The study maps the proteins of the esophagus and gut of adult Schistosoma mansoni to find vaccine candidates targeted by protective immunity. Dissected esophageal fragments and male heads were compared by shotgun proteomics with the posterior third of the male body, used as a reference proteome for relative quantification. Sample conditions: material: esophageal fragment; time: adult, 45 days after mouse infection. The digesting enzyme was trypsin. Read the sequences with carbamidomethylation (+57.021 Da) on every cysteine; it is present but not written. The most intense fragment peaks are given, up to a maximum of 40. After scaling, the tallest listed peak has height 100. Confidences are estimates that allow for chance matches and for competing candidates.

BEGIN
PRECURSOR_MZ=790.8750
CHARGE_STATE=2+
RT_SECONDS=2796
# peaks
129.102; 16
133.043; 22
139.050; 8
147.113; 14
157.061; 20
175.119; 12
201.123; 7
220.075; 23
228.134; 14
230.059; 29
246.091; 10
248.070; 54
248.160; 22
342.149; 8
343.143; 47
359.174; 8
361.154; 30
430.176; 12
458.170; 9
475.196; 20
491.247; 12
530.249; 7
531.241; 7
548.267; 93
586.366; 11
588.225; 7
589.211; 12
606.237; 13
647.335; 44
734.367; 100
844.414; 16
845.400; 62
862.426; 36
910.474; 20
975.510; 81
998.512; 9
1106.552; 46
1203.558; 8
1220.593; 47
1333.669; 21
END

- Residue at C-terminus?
  Lysine [K].

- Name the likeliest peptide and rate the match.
  CSLNMLQSVGNETK [near certain]

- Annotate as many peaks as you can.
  {"y1-H2O": 129.102, "a1": 133.043, "y1": 147.113, "internal SL": 201.123, "a2": 220.075, "internal LN": 228.134, "b2-H2O": 230.059, "internal NM": 246.091, "b2": 248.070, "y2": 248.160, "b3-H2O": 343.143, "y7-NH3++": 359.174, "b3": 361.154, "b4-NH3": 458.170, "b4": 475.196, "y4": 491.247, "y5-NH3": 531.241, "y5": 548.267, "b5-H2O": 588.225, "b5-NH3": 589.211, "b5": 606.237, "y6": 647.335, "y7": 734.367, "y8-H2O": 844.414, "y8-NH3": 845.400, "y8": 862.426, "y9": 975.510, "y10": 1106.552, "y11-NH3": 1203.558, "y11": 1220.593, "y12": 1333.669}

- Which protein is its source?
  Fer-1-related (A0A5K4EP01), residues 1947 to 1960 (not unique: other genes encoding it, 4).

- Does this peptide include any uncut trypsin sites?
  No.

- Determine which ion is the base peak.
  The annotation at m/z 734.367 is y7, which stands for the last 7 residues (SVGNETK), charge 1+.